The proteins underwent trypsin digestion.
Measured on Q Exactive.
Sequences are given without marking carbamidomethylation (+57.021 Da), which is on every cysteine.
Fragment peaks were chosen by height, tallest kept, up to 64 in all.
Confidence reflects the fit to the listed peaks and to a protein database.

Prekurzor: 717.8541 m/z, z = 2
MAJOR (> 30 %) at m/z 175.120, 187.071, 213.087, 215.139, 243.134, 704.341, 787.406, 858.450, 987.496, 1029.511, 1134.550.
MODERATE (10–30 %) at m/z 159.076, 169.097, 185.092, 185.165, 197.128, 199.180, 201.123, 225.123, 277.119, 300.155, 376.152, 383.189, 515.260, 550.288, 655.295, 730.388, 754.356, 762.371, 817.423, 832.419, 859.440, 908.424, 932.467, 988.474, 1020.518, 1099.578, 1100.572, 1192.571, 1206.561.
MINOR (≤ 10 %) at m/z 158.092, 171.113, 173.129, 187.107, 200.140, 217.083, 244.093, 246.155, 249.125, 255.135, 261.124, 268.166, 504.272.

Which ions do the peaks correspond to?
504.272 → y4
704.341 → y6
817.423 → y7
932.467 → y8
1029.511 → y9
515.260 → y9++
1192.571 → y10
243.134 → b2
225.123 → b2-H2O
215.139 → a2
300.155 → internal DIA
376.152 → internal YPD
655.295 → internal PDIAEE

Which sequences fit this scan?
EIYPDIAEEVEK
Est. probability: 0.99

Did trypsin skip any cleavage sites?
No missed cleavages.

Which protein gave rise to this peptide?
Uncharacterized protein (THAPSDRAFT_3817, B8BYV5, Thalassiosira pseudonana), residues 179 to 190.

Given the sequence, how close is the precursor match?
The theoretical value, m/z 717.8536, yields a relative error of +0.7 ppm.

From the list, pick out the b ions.
b2.